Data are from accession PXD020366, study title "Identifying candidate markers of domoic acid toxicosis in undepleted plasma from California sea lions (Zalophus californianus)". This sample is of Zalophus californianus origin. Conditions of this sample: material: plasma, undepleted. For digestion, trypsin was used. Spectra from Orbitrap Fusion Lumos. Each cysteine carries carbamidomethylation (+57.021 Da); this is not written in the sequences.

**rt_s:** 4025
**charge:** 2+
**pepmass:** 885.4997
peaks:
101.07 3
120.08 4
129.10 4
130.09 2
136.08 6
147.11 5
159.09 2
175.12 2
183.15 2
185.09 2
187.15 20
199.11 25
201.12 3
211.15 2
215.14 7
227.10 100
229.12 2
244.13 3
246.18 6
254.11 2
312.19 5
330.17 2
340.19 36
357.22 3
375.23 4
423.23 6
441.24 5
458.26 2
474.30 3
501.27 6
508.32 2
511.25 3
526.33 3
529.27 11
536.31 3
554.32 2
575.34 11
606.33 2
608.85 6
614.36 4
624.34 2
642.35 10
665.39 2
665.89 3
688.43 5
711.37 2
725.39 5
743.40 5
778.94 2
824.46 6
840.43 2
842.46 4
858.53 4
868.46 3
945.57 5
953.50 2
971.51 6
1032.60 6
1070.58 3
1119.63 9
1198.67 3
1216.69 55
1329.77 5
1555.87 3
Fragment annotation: y1-18 (129.10); y1-17 (130.09); y1 (147.11); a2 (187.15); b2 (215.14); y2 (246.18); b3 (312.19); internal TVE (330.17); internal LPE (340.19); y3-18 (357.22); y3 (375.23); b4-18 (423.23); b4 (441.24); y4 (474.30); a5 (526.33); internal PSSSGL (529.27); b5-18 (536.31); b5 (554.32); y5 (575.34); y12^2 (608.85); y13^2 (665.39); y13^2+i (665.89); y6 (688.43); y8 (858.53); y9 (945.57); y10 (1032.60); y11 (1119.63); y12-18 (1198.67); y12 (1216.69); y13 (1329.77); y15 (1555.87)
Proposed peptide: TLPELPSSSGLITVEVK 0.99
Formula: C79H136N18O27
Mass error: +1.5 ppm
Share of listed intensity explained: 52%
Bonds covered: 14 of 16
Source protein: Pregnancy zone protein-like isoform X1 (LOC113922136, A0A6J2D000)
Species: Zalophus californianus
Residues the ladder does not order: T1-L2, G10-L11